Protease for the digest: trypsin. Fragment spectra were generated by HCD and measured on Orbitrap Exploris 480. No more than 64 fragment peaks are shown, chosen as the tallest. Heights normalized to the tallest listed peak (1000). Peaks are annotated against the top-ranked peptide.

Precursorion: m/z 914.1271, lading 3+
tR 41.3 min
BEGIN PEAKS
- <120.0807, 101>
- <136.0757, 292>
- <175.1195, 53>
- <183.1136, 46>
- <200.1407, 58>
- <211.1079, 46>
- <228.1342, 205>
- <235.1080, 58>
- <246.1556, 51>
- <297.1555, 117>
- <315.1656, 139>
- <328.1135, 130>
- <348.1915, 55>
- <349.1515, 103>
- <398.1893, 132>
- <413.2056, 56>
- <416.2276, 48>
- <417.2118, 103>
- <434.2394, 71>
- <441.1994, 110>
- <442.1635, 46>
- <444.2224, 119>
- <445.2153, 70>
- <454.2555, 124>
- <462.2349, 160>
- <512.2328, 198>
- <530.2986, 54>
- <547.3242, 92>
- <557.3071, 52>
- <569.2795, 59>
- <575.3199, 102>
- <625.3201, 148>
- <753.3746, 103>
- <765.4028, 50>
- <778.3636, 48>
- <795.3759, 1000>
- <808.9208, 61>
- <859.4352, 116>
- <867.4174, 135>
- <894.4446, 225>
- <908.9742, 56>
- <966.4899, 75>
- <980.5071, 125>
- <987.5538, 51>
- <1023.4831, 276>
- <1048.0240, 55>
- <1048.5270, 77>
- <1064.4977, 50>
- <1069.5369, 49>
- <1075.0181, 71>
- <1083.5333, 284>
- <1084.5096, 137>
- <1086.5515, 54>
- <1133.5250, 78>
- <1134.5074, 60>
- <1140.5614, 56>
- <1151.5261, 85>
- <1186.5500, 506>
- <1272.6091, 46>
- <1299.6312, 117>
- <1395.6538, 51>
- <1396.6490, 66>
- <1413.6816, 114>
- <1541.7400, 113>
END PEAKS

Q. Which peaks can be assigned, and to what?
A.
| m/z | ion |
|---|---|
| 120.0807 | F immonium |
| 136.0757 | Y immonium |
| 175.1195 | y1+ |
| 200.1407 | a2+ |
| 211.1079 | b2-NH3+ |
| 228.1342 | b2+ |
| 235.1080 | internal-SF |
| 246.1556 | y2+ |
| 297.1555 | b3-H2O+ |
| 315.1656 | b3+ |
| 328.1135 | internal-PDD |
| 348.1915 | internal-SFL |
| 349.1515 | internal-NSF |
| 398.1893 | y7++ |
| 434.2394 | a4+ |
| 441.1994 | internal-LPDD |
| 444.2224 | b4-H2O+ |
| 445.2153 | b4-NH3+ |
| 454.2555 | y4+ |
| 462.2349 | b4+ |
| 512.2328 | internal-PDDIA |
| 547.3242 | a5+ |
| 557.3071 | b5-H2O+ |
| 569.2795 | y5+ |
| 575.3199 | b5+ |
| 625.3201 | internal-PDDIAI |
| 795.3759 | y7+ |
| 894.4446 | y8+ |
| 1023.4831 | y9+ |
| 1069.5369 | b10-NH3+ |
| 1075.0181 | y19-NH3++ |
| 1083.5333 | y19++ |
| 1086.5515 | b10+ |
| 1186.5500 | y10+ |
| 1299.6312 | y11+ |
| 1395.6538 | y12-H2O+ |
| 1396.6490 | y12-NH3+ |
| 1413.6816 | y12+ |
| 1541.7400 | y13+ |

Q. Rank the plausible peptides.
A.
1. LNSFLPDDIAIQNIYEVPEDAHAR	secure